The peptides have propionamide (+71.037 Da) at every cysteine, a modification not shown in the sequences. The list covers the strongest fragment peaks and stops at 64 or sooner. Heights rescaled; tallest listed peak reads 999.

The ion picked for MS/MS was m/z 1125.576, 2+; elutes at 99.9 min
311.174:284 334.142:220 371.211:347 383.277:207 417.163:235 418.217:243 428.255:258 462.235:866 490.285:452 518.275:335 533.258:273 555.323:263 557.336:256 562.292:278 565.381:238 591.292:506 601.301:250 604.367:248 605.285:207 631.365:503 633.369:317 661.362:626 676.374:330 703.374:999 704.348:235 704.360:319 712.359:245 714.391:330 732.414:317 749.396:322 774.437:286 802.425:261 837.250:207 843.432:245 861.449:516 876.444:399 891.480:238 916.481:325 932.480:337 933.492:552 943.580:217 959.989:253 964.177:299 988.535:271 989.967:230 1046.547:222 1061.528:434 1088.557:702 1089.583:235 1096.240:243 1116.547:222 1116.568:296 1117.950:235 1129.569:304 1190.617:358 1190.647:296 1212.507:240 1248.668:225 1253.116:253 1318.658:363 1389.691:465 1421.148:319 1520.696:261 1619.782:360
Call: FLAWLTEAETTANVLQDATR - 0.99
PTMs: none | Molecular formula: C100H156N26O33 | Theoretical neutral mass: 2249.1328 Da | Backbone bonds with an ion: 11 of 19 | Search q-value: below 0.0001 | Protein match: Dystrophin (DMD, P11532) | Protein positions: 2701-2720 | Measured neutral mass: 2249.137 Da | Residues the ladder does not order: F1-A3, T11-A12, N13-V14, L15-Q16, D17-R20
What each peak is: 462.235 = y4, 518.275 = b4, 631.365 = b5, 703.374 = y6, 714.391 = b6-H2O, 732.414 = b6, 843.432 = b7-H2O, 861.449 = b7, 916.481 = y8, 932.480 = b8, 959.989 = y17 2+, 1061.528 = b9, 1088.557 = y10, 1116.568 = precursor-H2O 2+, 1318.658 = y12, 1389.691 = y13, 1619.782 = y15

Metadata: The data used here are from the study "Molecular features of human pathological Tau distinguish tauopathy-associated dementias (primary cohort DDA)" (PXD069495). The sample was prepared from Homo sapiens. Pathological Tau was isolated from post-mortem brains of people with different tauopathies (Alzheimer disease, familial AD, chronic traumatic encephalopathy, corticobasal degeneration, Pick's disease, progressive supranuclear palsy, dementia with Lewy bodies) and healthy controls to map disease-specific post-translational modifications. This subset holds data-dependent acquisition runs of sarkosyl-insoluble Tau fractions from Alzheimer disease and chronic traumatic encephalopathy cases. Recorded for this sample: material: cerebral cortex; clinical group: chronic traumatic encephalopathy; extract: sarkosyl-insoluble fraction. Enzymatic digestion was performed using trypsin. Recorded on timsTOF Pro.